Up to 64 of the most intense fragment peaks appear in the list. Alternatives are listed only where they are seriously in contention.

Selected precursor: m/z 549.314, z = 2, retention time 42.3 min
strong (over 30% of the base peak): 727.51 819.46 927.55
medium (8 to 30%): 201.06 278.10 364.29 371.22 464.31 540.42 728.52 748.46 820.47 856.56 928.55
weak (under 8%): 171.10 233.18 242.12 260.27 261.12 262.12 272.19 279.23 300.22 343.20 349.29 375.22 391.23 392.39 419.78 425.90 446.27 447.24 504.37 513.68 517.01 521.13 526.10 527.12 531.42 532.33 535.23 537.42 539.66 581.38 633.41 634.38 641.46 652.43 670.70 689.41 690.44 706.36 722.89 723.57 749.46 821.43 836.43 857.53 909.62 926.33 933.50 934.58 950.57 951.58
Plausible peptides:
#1 AVAEPLAAIDK	almost certain
Mods: none; Matched intensity: 68%; Backbone bonds with an ion: 8 of 10; Protein's organism: Butyrivibrio fibrisolvens; Observed mass: 1096.613 Da; Order not shown by the fragments: A1-V2, P5-L6
Assigned peaks: 262.12 is y2, 375.22 is y3, 446.27 is y4, 727.51 is y7, 364.29 is y7^2, 856.56 is y8, 927.55 is y9, 464.31 is y9^2, 171.10 is b2, 242.12 is b3, 371.22 is b4, 581.38 is b6, 652.43 is b7, 723.57 is b8, 836.43 is b9, 951.58 is b10, 933.50 is b10-H2O, 343.20 is a4, 540.42 is prec-H2O^2, 728.52 is y7 isotope, 857.53 is y8 isotope, 928.55 is y9 isotope, 934.58 is b10-H2O isotope

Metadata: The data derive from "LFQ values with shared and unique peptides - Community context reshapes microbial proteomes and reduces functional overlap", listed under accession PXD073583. The sample: medium: YCFA medium. Peptides were generated by digestion with trypsin. The spectra were recorded with CID fragmentation. Fragment masses are of low resolution, good to about 0.5 m/z.